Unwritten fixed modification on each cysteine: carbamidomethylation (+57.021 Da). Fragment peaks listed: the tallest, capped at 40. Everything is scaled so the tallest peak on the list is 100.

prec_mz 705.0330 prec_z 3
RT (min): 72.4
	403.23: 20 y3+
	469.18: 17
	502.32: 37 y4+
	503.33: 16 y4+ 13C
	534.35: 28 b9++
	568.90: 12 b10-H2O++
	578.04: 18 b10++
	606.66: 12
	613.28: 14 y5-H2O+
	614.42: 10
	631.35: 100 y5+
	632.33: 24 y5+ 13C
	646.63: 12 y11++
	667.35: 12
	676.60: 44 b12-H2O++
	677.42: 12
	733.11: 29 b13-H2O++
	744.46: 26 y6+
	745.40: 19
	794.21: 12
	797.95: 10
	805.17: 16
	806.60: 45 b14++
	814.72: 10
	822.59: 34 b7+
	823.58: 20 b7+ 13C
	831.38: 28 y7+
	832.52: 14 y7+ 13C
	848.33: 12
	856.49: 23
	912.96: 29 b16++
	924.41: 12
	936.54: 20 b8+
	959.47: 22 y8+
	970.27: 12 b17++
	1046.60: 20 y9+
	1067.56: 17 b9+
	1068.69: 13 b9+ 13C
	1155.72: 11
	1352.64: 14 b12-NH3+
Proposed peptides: {"(-17.03)-QLLEKVQNMSQSIEVLDR": 0.99}
Chemical formula: C90H153N25O31S; Monoisotopic mass: 2112.0885 Da; Precursor error: -5.4 ppm; Bond coverage: 11 of 17; Order not fixed by the main ion series: Q1-Q7

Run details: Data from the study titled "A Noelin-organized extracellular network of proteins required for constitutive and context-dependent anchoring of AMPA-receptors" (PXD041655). The study covers Mus musculus and Rattus norvegicus. Conditions of this sample: method: Orbitrap Elite, nanoLC-MS/MS, CID top-10, positive; genotype: wild type; treatment: affinity purification with anti-His-tag antibody. For digestion, trypsin was used. Fragmentation by CID. Low-resolution MS/MS; allow 0.5 m/z on fragment masses.